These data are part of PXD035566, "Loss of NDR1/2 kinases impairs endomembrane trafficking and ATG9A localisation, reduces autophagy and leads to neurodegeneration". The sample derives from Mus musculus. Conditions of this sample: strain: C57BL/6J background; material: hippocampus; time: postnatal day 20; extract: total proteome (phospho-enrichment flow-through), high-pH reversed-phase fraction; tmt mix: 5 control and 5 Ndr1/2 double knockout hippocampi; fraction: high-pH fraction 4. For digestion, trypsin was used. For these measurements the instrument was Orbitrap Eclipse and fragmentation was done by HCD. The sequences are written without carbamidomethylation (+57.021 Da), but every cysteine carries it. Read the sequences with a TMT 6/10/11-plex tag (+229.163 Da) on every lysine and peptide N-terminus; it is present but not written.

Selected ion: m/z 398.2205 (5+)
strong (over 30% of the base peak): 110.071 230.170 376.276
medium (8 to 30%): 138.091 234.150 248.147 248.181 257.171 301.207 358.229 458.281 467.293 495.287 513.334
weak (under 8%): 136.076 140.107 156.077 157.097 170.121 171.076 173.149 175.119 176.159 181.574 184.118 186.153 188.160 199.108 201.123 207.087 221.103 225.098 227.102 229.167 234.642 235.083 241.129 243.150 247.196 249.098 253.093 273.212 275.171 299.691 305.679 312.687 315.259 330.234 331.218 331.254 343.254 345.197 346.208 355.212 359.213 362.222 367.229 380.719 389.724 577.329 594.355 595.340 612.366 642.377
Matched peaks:
110.071: imm H
230.170: intact tag
376.276: y1
495.287: b3
358.229: b2
257.171: y2²⁺
467.293: a3
513.334: y2
301.207: b1
248.147: b3²⁺
273.212: a1
225.098: int HS
389.724: b6-H2O²⁺
330.234: a2
346.208: b5-H2O²⁺
227.102: int PE
355.212: b5²⁺
199.108: int PE-CO
207.087: int HS-H2O
642.377: y3
312.687: y3-H2O²⁺
Best candidate: AGHLTSVHSPEEHK
Conf.: 0.99
Modifications: only the fixed ones
Molecular formula: C81[13C]8H141N23[15N]2O26
Monoisotopic mass: 1986.0689 Da
Share of listed intensity explained: 64%
Bonds covered: 7 of 13
Protein match: Neurocan core protein (Ncan, P55066)
Measured neutral mass: 1986.066 Da